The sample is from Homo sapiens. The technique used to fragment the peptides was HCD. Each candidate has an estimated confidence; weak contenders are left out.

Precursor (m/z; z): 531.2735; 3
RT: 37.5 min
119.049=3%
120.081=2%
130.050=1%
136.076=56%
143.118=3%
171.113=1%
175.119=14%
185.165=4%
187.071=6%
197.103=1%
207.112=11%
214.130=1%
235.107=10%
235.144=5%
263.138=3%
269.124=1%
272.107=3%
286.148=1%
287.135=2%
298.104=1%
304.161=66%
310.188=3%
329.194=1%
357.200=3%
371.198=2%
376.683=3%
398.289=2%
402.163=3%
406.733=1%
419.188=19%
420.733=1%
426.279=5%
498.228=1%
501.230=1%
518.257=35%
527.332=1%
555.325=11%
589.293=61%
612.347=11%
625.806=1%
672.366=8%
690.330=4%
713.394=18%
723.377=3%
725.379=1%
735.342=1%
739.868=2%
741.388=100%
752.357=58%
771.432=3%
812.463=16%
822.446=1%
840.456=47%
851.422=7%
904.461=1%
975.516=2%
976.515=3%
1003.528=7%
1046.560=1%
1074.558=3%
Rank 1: GRLVEGEVYAVDER
Match probability: 99%
PTMs: none | Chemical formula: C68H110N20O24 | Monoisotopic mass: 1590.8002 Da | Mass error: -0.9 ppm | Intensity explained: 92% | Source protein: Gamma-glutamylaminecyclotransferase (GGACT, Q9BVM4) | Location: 60-73 | Protein's organism: Homo sapiens
Fragment assignments: imm Y 136.076, int AV-CO 143.118, int AV 171.113, y1 175.119, int EG 187.071, b2-NH3 197.103, int YA-CO 207.112, b2 214.130, int YA 235.107, int VY-CO 235.144, int VY 263.138, y2-H2O 286.148, y2-NH3 287.135, y2 304.161, b3-NH3 310.188, b7^2+ 371.198, y6^2+ 376.683, a4 398.289, y3-NH3 402.163, y3 419.188, b8^2+ 420.733, b4 426.279, y4-NH3 501.230, y4 518.257, a5 527.332, b5 555.325, y5 589.293, b6 612.347, a7 713.394, b7-H2O 723.377, b7 741.388, y6 752.357, a8 812.463, b8-H2O 822.446, b8 840.456, y7 851.422, b9 1003.528, a10 1046.560, b10 1074.558